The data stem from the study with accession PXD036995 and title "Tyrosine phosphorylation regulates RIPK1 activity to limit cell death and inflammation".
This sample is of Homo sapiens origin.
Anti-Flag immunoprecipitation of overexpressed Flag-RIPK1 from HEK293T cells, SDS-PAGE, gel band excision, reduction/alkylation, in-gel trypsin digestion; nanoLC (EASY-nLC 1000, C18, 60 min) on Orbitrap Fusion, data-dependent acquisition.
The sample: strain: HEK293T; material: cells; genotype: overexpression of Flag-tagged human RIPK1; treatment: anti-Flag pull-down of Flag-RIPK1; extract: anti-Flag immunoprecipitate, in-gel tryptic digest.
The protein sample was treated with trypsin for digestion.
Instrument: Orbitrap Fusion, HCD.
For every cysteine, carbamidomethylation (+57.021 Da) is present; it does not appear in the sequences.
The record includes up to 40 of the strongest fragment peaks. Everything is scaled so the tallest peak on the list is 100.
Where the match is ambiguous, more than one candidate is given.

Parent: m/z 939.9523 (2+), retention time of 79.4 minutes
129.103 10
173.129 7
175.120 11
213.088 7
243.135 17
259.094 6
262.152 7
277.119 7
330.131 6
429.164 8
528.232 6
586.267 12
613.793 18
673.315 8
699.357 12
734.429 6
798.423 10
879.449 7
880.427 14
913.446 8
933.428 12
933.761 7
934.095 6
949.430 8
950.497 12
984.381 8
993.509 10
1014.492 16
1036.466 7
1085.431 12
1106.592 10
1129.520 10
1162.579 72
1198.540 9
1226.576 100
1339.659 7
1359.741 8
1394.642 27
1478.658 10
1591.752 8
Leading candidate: ELIEPVLTCFNDADSR [90%]
Modified residues: only the fixed ones | Calculated mass: 1877.8829 Da | Intensity explained: 15% | Backbone bonds with an ion: 6 of 15 | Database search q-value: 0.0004 | From protein: Protein VAC14 homolog (VAC14, Q08AM6) | Protein positions: 93-108 | Order not shown by the fragments: E1-L2, I3-E4, P5-L7, C9-D14
Fragment assignments:
175.120	y1
262.152	y2
984.381	y8
1085.431	y9
1394.642	y12
243.135	b2
Looks chimeric with: GTKQEEFESIEEALPDTDVLYM(+15.99)TR (3+), giving y4 586.267, b6 673.315, y5 699.357, y6 798.423, y7 913.446, b8 949.430, y8 1014.492, b9 1036.466, y9 1129.520, y10 1226.576, y11 1339.659, b14 1591.752